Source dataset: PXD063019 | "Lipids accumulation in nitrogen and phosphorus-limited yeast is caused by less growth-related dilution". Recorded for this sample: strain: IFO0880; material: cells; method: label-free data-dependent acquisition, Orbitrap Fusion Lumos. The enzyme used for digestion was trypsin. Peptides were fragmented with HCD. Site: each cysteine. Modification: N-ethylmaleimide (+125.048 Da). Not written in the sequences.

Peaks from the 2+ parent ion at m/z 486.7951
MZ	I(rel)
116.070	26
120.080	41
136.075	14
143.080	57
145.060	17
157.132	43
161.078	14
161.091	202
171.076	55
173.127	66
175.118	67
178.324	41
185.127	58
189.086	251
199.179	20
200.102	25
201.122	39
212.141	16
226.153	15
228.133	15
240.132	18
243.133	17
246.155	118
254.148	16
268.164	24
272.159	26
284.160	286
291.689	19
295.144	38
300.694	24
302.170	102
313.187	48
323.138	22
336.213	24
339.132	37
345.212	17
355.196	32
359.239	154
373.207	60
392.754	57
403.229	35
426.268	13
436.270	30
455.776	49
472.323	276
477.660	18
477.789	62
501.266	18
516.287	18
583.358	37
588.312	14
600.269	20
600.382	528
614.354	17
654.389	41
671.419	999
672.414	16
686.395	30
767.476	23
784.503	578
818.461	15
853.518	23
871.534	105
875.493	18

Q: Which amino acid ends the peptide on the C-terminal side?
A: Residue: arginine (R).

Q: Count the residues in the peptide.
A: The peptide is 9 residues long.

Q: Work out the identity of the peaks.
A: int(LA-CO) = 157.132 | a2 = 161.091 | b2-H2O = 171.076 | int(SL-CO) = 173.127 | y1 = 175.118 | int(LA) = 185.127 | b2 = 189.086 | int(AQ) = 200.102 | int(SL) = 201.122 | y2 = 246.155 | int(SLA-H2O) = 254.148 | int(SLA) = 272.159 | b3-H2O = 284.160 | y5++ = 300.694 | b3 = 302.170 | int(LAQ) = 313.187 | y6++ = 336.213 | a4 = 345.212 | b4-H2O = 355.196 | y3 = 359.239 | b4 = 373.207 | y7++ = 392.754 | int(LAQL) = 426.268 | y8++ = 436.270 | y4 = 472.323 | p-H2O++ = 477.789 | b5 = 501.266 | y5-NH3 = 583.358 | y5 = 600.382 | b6 = 614.354 | y6-NH3 = 654.389 | y6 = 671.419 | y7-NH3 = 767.476 | y7 = 784.503 | y8-H2O = 853.518 | y8 = 871.534

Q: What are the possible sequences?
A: TSLAQLLAR
Assignment confidence: 99%

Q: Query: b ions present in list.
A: b2, b3, b4, b5 and b6.

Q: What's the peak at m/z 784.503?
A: That peak, m/z 784.503, is y7: the last 7 residues (LAQLLAR), charge 1+.

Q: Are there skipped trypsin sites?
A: The peptide contains none.

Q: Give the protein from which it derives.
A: Dynein heavy chain, cytoplasmic (RHTO0S_02e10990g, A0A061AHT9, Rhodotorula toruloides), residues 1763 to 1771 (shared; other genes: 1).